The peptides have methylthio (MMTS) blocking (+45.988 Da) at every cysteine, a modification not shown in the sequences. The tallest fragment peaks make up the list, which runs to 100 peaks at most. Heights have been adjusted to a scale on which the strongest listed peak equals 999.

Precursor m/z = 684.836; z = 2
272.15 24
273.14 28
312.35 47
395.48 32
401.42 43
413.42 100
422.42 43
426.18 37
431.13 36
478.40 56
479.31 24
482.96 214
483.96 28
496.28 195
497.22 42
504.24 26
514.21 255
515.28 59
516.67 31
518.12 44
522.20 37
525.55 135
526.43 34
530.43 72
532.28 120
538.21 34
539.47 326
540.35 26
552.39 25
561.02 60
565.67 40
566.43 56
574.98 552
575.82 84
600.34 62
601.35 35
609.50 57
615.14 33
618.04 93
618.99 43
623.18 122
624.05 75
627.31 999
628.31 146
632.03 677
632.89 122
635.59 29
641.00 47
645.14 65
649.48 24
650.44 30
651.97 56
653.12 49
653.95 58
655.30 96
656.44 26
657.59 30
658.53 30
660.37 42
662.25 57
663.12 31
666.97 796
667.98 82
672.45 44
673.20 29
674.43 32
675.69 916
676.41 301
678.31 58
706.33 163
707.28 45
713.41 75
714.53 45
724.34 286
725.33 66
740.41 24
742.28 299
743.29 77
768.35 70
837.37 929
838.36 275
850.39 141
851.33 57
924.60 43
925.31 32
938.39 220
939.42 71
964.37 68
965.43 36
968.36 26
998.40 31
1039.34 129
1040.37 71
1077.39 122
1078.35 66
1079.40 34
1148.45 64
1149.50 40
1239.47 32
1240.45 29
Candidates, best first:
1) GGSGATTPIPEERP (confidence 0.90)
Mods: none
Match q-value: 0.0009
Protein: Tumor protein D54 (BEMITA_LOCUS809, A0A9N9ZWY2)
Location: 372-385
Species: Bemisia tabaci
Observed mass: 1367.657 Da
Order not shown by the fragments: G1-A5, P10-E11, R13-P14
Matched peaks:
y2 272.15
b6 431.13
b7-18 514.21
b7-18 13C 515.28
b7 532.28
y5 627.31
y5 13C 628.31
precursor-18(2+) 675.69
b9-18 724.34
b9-18 13C 725.33
y6 740.41
b9 742.28
b9 13C 743.29
y7 837.37
y7 13C 838.36
y8 938.39
y8 13C 939.42
b11 968.36
y9 1039.34
y9 13C 1040.37

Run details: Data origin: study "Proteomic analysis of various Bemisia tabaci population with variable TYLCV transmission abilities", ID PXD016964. The origin of the sample is Bemisia tabaci. Experimental condition: material: whole adult insects; medium: cotton seedlings. Cleavage enzyme: trypsin. Data acquired on LTQ Orbitrap Velos. Expect fragment mass errors of up to 0.5 m/z.